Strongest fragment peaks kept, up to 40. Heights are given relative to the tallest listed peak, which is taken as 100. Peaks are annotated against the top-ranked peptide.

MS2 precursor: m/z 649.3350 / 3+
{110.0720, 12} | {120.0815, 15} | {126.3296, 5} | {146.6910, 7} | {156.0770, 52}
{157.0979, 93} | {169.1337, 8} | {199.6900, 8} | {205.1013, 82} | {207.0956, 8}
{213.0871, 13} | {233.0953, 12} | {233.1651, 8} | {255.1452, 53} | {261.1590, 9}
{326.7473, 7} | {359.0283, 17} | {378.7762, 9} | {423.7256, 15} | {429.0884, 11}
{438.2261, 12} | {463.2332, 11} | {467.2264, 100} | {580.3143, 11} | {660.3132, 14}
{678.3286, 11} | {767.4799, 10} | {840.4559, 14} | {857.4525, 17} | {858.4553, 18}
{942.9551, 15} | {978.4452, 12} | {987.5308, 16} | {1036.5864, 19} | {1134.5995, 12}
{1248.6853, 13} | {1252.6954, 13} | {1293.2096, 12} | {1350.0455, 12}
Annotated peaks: 110.0720 is imm H, 120.0815 is imm F, 156.0770 is y1+, 205.1013 is a2+, 213.0871 is int PD, 233.0953 is b2+, 233.1651 is int LF-CO, 255.1452 is y2+, 261.1590 is int LF, 463.2332 is int PDLH, 467.2264 is y4+, 580.3143 is y5+, 840.4559 is y7+, 857.4525 is y15++, 1036.5864 is y9+
Rank 1: TMPDLHSQPVLFIPDVH
Estimated confidence: 90%
Close rivals: n/a
PTMs: none | Formula: C89H136N22O25S | Calculated monoisotopic mass: 1944.9768 Da | Explained intensity: 55% | Protein match: Grainyhead-like protein 2 homolog (GRHL2, Q6ISB3) | Organism: Homo sapiens | Precursor neutral mass: 1944.983 Da

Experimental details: Species sampled: Homo sapiens. The method of fragmentation was HCD.